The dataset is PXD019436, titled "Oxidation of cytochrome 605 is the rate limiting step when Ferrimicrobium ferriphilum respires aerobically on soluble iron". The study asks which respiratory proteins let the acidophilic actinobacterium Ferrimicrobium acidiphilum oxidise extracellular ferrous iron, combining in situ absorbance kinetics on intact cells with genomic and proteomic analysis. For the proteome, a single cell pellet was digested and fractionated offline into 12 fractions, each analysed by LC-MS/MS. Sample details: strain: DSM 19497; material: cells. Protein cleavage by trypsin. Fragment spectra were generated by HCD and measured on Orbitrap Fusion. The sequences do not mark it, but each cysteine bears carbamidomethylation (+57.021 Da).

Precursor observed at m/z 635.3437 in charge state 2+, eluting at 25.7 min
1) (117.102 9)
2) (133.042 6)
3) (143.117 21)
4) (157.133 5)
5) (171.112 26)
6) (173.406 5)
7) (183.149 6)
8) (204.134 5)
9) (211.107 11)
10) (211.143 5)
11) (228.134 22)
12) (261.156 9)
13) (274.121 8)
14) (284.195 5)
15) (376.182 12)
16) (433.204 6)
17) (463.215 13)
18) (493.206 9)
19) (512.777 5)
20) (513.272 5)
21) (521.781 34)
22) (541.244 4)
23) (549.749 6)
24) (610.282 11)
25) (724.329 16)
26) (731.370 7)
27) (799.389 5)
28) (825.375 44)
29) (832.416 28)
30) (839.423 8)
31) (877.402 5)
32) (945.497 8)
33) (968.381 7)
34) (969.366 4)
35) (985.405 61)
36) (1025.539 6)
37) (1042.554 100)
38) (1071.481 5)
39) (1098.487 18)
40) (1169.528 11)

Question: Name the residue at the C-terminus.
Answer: That is lysine (K).

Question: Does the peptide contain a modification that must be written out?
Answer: No, none to report.

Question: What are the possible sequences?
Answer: VQPLTNALNDGK (secure)

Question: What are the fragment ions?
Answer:
  204.134 y2 +GK
  433.204 y4 +ND
  731.370 y7 +NAL
  832.416 y8 +T
  945.497 y9 +L
  1042.554 y10 +P
  521.781 y10++
  228.134 b2 +VQ
  512.777 y10-H2O++
  513.272 y10-NH3++
  211.107 b2-NH3
  183.149 internal PL-CO
  211.143 internal PL

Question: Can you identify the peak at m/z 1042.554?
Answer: For m/z 1042.554, the assignment is y10: the last 10 residues (PLTNALNDGK), charge 1+.